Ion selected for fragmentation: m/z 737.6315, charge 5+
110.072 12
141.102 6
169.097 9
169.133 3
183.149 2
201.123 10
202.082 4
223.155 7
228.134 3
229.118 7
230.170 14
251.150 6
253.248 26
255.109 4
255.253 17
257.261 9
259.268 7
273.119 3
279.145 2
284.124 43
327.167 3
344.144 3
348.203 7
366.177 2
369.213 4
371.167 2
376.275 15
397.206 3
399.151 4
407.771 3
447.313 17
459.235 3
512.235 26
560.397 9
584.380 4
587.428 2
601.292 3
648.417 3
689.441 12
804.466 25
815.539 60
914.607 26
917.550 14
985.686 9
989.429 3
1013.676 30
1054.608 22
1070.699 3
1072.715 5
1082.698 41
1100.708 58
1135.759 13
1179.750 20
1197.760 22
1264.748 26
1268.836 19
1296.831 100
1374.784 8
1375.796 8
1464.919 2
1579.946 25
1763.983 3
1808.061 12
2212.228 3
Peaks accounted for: 376.275 [y(1)+ +K(tmt)] | 447.313 [y(2)+ +A] | 560.397 [y(3)+ +I] | 689.441 [y(4)+ +E] | 804.466 [y(5)+ +D] | 917.550 [y(6)+ +I] | 1054.608 [y(7)+ +H] | 1264.748 [y(9)+ +PI] | 1763.983 [y(14)+] | 587.428 [b(1)+ +(tmt)-K(tmt)] | 815.539 [b(3)+ +LD] | 914.607 [b(4)+ +V] | 1013.676 [b(5)+ +V] | 1100.708 [b(6)+ +S] | 1197.760 [b(7)+ +P] | 1296.831 [b(8)+ +V] | 1464.919 [b(10)+ +PA] | 1579.946 [b(11)+ +D] | 1808.061 [b(13)+ +ID] | 1374.784 [y(10)-H2O+] | 1082.698 [b(6)-H2O+] | 1179.750 [b(7)-H2O+] | 985.686 [a(5)+] | 1072.715 [a(6)+] | 1268.836 [a(8)+] | 141.102 [int PA-CO] | 169.097 [int PA] | 201.123 [int LD-CO] | 202.082 [int NS] | 223.155 [int IH-CO] | 228.134 [int VQ] | 229.118 [int LD] | 251.150 [int IH] | 255.109 [int ANS-H2O] | 273.119 [int ANS] | 284.124 [int PAD] | 344.144 [int DID] | 348.203 [int PIH] | 366.177 [int HID] | 397.206 [int PADI] | 512.235 [int PADID] | 110.072 [Imm-H] | 230.170 [cleaved tag] | 1375.796 [y(10)-H2O+ iso1]
Hits:
#1 (tmt)-K(tmt)LDVVSPVPADIDIANSVQPIHIDEIAK(tmt)	0.99
Monoisotopic mass: 3683.1118 Da
Matched intensity: 86%
Bond coverage: 19 of 27
Neutral mass: 3683.121 Da
Stretches of unproven order: L2-D3, P9-A10, I12-D13, A15-Q19, P20-I21

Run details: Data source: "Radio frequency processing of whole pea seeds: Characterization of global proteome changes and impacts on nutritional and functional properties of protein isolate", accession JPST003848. The analysed material came from Lathyrus oleraceus subsp. oleraceus. The sample: material: seed protein isolate. Cleaved with trypsin. Note that the instrument was Q Exactive.